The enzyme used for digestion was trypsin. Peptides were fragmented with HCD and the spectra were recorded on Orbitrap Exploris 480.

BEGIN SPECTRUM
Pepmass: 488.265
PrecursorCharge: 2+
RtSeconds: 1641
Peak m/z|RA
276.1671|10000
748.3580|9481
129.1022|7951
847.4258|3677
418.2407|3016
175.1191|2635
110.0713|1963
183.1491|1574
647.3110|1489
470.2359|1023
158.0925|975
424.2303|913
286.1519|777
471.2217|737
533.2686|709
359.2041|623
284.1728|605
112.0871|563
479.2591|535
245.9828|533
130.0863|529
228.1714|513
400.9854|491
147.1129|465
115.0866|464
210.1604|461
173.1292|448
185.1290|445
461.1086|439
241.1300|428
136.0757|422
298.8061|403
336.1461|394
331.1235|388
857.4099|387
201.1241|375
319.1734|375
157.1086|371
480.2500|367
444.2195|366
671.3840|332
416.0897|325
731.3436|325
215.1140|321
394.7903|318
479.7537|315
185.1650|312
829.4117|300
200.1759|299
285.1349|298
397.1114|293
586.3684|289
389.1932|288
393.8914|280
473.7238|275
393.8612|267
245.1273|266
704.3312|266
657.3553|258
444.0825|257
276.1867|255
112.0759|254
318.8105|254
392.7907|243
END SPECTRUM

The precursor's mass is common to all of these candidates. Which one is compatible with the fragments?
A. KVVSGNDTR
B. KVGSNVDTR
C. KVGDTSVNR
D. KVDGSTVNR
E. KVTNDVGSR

E, KVTNDVGSR. b and y ions matched: 5 for A, 5 for B, 4 for C, 4 for D and 9 for E.

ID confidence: 0.99
Ions assigned:
| m/z | ion |
|---|---|
| 175.1191 | y(1) |
| 319.1734 | y(3) |
| 418.2407 | y(4) |
| 533.2686 | y(5) |
| 647.3110 | y(6) |
| 748.3580 | y(7) |
| 847.4258 | y(8) |
| 228.1714 | b(2) |
| 657.3553 | b(6) |
| 157.1086 | y(1)-H2O |
| 158.0925 | y(1)-NH3 |
| 245.1273 | y(2)-NH3 |
| 829.4117 | y(8)-H2O |
| 210.1604 | b(2)-H2O |
| 200.1759 | a(2) |
| 479.2591 | parent-H2O++ |
| 479.7537 | parent-NH3++ |
| 331.1235 | TND internal |
| 112.0871 | imm(R-NH3) |